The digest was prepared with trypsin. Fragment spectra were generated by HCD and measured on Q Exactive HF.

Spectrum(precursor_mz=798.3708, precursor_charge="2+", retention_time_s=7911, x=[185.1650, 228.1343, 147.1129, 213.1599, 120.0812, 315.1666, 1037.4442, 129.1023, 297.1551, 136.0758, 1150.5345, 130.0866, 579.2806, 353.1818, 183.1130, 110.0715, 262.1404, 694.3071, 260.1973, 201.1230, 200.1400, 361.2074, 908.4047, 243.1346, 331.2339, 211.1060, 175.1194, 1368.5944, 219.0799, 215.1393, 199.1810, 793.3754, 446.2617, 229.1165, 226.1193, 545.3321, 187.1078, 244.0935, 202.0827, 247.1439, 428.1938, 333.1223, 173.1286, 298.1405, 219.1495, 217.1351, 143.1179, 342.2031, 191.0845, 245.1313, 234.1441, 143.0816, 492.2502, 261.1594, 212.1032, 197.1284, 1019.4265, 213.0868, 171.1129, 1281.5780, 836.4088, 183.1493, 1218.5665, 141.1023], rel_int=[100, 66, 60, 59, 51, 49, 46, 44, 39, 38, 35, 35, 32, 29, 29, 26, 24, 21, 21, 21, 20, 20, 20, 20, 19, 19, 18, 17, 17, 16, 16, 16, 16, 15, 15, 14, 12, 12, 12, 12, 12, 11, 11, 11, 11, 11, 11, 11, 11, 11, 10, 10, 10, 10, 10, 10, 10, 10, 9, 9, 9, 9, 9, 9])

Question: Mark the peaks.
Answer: 147.1129 = y1 +K, 262.1404 = y2 +D, 361.2074 = y3 +V, 492.2502 = y4 +M, 579.2806 = y5 +S, 694.3071 = y6 +D, 793.3754 = y7 +V, 908.4047 = y8 +D, 1037.4442 = y9 +E, 1150.5345 = y10 +I, 1281.5780 = y11 +M, 1368.5944 = y12 +S, 228.1343 = b2 +LN, 315.1666 = b3 +S, 129.1023 = y1-H2O, 130.0866 = y1-NH3, 1019.4265 = y9-H2O, 211.1060 = b2-NH3, 297.1551 = b3-H2O, 298.1405 = b3-NH3, 428.1938 = b4-H2O, 200.1400 = a2, 191.0845 = internal SM-CO, 202.0827 = internal NS, 215.1393 = internal IE-CO, 217.1351 = internal MI-CO, 219.0799 = internal SM, 243.1346 = internal IE, 245.1313 = internal MI, 333.1223 = internal NSM

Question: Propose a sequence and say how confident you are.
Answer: LNSMIEDVDSMVDK
Reliability: 99%